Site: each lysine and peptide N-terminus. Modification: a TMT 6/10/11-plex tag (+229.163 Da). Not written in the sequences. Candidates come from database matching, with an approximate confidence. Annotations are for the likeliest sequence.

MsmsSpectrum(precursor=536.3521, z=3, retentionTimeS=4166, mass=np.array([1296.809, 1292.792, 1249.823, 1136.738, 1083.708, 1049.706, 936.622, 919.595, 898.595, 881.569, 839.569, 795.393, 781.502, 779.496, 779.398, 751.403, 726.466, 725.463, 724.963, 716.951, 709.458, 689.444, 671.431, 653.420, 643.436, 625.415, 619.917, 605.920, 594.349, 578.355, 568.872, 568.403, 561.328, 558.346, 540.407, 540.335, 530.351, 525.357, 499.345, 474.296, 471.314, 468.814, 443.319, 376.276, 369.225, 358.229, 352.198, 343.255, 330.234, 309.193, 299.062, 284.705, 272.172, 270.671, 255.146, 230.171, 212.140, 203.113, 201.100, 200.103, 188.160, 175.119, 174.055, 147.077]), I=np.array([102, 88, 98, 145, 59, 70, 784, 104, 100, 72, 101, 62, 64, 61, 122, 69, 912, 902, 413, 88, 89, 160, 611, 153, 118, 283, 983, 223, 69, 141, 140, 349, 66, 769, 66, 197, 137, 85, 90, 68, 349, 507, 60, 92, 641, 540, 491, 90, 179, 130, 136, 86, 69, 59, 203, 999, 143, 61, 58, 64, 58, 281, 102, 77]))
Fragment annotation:
| m/z | ion |
|---|---|
| 230.17 | intact tag |
| 619.92 | b7++ |
| 936.62 | y6+ |
| 558.35 | b3+ |
| 369.23 | y3+ |
| 671.43 | b4+ |
| 358.23 | b1+ |
| 468.81 | y6++ |
| 352.20 | y3-NH3+ |
| 471.31 | b2+ |
| 568.40 | int(PLK) |
| 625.42 | y9++ |
| 175.12 | y1+ |
| 255.15 | y2-NH3+ |
| 540.34 | b3-H2O+ |
| 330.23 | a1+ |
| 653.42 | b4-H2O+ |
| 1136.74 | y8+ |
| 568.87 | y8++ |
| 530.35 | p-H2O+++ |
| 643.44 | a4+ |
| 919.60 | y6-NH3+ |
| 839.57 | y5+ |
| 1249.82 | y9+ |
| 709.46 | y4-NH3+ |
| 525.36 | y7++ |
| 881.57 | b6+ |
| 1049.71 | y7+ |
| 272.17 | y2+ |
| 443.32 | a2+ |
Best match: QLSLPLKPPR
Assignment confidence: 99%
Also possible: none
Modified residues: only the fixed ones
Molecular formula: C69[13C]8H133N17[15N]2O17
Precursor mass error: +0.5 ppm
Share of listed intensity explained: 65%
Backbone bonds with an ion: 9 of 9
Protein match: PH-sensitive chloride channel 1, isoform N (pHCl-1, M9PI70)
Residues: 860-869
Protein's organism: Drosophila melanogaster
Order taken from the database: none

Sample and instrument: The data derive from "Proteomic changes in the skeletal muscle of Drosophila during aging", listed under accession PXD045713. Material from Drosophila melanogaster was analysed. Experimental condition: run type: fraction series; strain: w1118; material: thorax (skeletal muscle), male; mixed conditions: age 1 week and 8 weeks; fraction: 15. Protease for the digest: trypsin. Precursors were fragmented using HCD; instrument: Orbitrap Fusion.